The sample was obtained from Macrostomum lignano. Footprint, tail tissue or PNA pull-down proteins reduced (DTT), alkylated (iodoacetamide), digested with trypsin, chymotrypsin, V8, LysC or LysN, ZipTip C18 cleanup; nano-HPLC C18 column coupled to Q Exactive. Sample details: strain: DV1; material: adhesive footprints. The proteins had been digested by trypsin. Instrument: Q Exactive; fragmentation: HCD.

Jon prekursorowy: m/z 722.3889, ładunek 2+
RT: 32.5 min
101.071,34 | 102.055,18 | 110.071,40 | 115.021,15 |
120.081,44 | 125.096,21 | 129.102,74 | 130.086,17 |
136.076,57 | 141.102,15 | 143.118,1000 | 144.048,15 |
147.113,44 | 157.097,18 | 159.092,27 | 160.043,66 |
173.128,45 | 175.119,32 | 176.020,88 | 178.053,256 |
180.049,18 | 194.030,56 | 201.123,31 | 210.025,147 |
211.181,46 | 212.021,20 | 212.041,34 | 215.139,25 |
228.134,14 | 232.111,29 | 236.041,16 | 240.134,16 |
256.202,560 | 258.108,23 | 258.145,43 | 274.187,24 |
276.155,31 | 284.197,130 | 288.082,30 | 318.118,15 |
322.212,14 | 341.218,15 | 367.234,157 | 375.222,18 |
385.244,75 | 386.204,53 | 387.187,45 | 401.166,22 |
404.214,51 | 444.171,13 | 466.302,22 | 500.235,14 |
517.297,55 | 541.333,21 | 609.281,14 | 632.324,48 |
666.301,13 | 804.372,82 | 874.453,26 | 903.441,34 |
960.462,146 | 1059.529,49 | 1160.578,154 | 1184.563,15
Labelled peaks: y1 = 147.113, y2 = 276.155, y3 = 404.214, y4 = 517.297, y5 = 632.324, y7 = 804.372, y8 = 903.441, y9 = 960.462, y10 = 1059.529, y11 = 1160.578, b2 = 284.197, b3 = 385.244, b5 = 541.333, y1-H2O = 129.102, y1-NH3 = 130.086, y2-H2O = 258.145, y3-H2O = 386.204, y3-NH3 = 387.187, b3-H2O = 367.234, b4-H2O = 466.302, a1 = 143.118, a2 = 256.202, internal-VG = 157.097, internal-TV-CO = 173.128, internal-TV = 201.123, internal-IT = 215.139, internal-QE = 258.108, internal-GDD = 288.082, internal-GDDI = 401.166, immonium Q = 101.071, immonium E = 102.055
First choice: [+57.0215]-IITVGVGDDIQEK [favoured, 70%]